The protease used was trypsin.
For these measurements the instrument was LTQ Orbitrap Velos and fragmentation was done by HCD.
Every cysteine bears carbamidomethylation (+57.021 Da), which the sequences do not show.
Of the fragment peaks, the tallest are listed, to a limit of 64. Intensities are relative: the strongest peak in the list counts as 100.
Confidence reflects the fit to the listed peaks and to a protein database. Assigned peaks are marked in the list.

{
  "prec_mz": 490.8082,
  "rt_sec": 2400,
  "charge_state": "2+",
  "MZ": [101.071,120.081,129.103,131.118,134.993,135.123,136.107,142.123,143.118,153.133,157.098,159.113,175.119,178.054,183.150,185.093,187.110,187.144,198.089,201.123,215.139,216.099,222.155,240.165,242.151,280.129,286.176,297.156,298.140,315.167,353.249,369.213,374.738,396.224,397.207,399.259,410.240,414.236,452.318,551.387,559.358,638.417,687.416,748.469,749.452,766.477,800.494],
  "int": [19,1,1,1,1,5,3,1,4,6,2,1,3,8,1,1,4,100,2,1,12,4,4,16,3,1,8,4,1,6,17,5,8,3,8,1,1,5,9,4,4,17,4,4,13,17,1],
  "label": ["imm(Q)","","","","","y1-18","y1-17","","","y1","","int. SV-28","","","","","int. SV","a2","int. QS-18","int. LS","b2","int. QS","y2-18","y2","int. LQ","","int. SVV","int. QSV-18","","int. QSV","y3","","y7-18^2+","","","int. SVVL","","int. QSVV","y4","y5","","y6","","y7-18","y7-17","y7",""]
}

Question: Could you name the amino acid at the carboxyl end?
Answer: Lysine, written K.

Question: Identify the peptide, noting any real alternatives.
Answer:
  TLQSVVLSK[Label:13C(6)] - 0.99